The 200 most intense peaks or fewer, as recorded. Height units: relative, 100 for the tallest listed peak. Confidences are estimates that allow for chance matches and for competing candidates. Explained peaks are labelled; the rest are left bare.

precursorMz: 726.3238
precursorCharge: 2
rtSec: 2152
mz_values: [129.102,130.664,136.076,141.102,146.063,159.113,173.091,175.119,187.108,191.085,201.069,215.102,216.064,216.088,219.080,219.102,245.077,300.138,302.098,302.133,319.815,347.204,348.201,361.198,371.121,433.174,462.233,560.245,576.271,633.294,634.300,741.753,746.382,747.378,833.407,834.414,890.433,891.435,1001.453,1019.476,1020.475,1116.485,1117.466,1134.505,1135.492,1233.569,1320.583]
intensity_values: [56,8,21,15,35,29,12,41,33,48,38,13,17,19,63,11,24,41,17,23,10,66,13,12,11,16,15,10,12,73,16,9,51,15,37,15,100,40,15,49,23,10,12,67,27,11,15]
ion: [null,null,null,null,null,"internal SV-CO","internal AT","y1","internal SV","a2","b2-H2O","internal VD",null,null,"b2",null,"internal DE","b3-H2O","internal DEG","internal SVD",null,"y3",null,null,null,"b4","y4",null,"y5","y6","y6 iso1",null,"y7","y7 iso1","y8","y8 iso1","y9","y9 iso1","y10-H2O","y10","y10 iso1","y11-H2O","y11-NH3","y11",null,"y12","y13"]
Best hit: MSVDEGSLGNDATR [99%]
Error: -1.9 ppm | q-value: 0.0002

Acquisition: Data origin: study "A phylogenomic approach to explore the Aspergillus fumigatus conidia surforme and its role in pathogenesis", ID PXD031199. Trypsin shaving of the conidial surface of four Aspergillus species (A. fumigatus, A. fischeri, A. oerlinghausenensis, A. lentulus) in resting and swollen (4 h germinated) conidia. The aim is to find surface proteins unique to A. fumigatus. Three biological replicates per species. Experimental condition: material: conidial surface peptides (trypsin shaving); medium: potato dextrose agar. Enzyme: trypsin. Spectrometer: Q Exactive HF.